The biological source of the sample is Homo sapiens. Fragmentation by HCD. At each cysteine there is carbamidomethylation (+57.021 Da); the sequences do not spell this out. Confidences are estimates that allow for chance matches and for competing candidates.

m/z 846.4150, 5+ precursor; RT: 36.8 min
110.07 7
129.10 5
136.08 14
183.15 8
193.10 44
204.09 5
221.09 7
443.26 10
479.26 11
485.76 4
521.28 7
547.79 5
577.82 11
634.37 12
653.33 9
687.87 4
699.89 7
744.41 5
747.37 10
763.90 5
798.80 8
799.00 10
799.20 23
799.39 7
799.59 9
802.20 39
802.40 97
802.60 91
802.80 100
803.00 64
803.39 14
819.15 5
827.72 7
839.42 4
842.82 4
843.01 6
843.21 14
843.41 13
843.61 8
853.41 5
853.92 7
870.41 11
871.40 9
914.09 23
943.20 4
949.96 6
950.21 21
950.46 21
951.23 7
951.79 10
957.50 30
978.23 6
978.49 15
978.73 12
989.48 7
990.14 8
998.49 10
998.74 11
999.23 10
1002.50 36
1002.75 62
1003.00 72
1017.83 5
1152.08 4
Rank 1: GYPLSERKQMALLMQMTARDNSPDSTPNHPSQTTPAQK isolated at M+1 (80%)
Observed mass: 4227.039 Da (M+1 peak)
Explained peaks: 110.07 immonium H; 129.10 y1-18; 136.08 immonium Y; 193.10 a2; 221.09 b2; 443.26 y4; 479.26 y9(2+); 521.28 b9-18(2+); 547.79 y10(2+); 653.33 y12(2+); 687.87 b12(2+); 744.41 b13(2+); 747.37 y14(2+); 802.20 y36(5+); 802.40 y36(5+) isotope; 802.60 y36(5+) 2nd isotope; 802.80 y36(5+) 3rd isotope; 827.72 y23(3+); 842.82 parent-17(5+); 843.01 parent-17(5+) isotope; 843.21 parent-17(5+) 2nd isotope; 843.41 y8-17; 853.41 y16(2+); 870.41 y24(3+); 914.09 y25(3+); 951.79 y26(3+); 957.50 y9; 989.48 y27(3+); 1152.08 b20-18(2+)